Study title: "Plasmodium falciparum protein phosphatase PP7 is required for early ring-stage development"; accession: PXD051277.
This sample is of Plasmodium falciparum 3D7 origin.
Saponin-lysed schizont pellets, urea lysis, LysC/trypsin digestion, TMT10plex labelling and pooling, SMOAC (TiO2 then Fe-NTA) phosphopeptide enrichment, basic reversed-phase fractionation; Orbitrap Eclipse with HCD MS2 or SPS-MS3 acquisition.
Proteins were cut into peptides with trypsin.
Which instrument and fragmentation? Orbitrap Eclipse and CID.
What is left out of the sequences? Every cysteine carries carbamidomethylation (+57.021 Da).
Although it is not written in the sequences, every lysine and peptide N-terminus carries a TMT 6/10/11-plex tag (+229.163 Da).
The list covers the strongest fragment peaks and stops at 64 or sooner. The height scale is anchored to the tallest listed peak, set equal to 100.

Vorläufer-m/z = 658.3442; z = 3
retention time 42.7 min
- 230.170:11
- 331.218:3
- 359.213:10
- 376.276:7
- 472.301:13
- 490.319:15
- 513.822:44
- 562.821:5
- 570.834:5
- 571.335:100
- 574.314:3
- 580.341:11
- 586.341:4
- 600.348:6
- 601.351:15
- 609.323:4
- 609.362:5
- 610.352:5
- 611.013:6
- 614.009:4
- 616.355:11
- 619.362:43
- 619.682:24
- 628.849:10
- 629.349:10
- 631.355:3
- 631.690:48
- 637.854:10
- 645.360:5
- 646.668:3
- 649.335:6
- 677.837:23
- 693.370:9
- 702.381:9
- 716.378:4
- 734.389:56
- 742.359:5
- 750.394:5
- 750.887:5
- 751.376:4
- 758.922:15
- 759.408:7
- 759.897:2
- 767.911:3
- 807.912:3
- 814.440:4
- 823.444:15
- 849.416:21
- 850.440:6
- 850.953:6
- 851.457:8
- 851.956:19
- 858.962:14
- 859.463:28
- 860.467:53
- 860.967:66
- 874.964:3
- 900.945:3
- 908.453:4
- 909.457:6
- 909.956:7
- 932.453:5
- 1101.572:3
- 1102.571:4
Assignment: EINKT(+79.97)DDENK
Posterior probability: 99%
Alternatives: -
Mods: phosphorylation on T5; Elemental formula: C72[13C]12H141N17[15N]3O31P; Theoretical neutral mass: 1972.0123 Da; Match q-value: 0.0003; Neutral mass: 1972.011 Da; Stretches of unproven order: K4-T5
Assigned peaks: 230.170 intact tag | 331.218 a1 | 359.213 b1 | 376.276 y1 | 472.301 b2 | 490.319 y2 | 513.822 b5-H3PO4^2+ | 571.335 b6-H3PO4^2+ | 586.341 b3 | 601.351 y3-H2O | 619.362 y3 | 628.849 b7-H3PO4^2+ | 629.349 b7-H3PO4^2+ 13C | 645.360 y7-H3PO4^2+ | 677.837 b7^2+ | 693.370 b8-H3PO4^2+ | 702.381 y8-H3PO4^2+ | 716.378 y4-H2O | 734.389 y4 | 742.359 b8^2+ | 750.394 b9-H3PO4^2+ | 751.376 y8^2+ | 758.922 y9-H3PO4^2+ | 807.912 y9^2+ | 849.416 y5 | 932.453 y6-H3PO4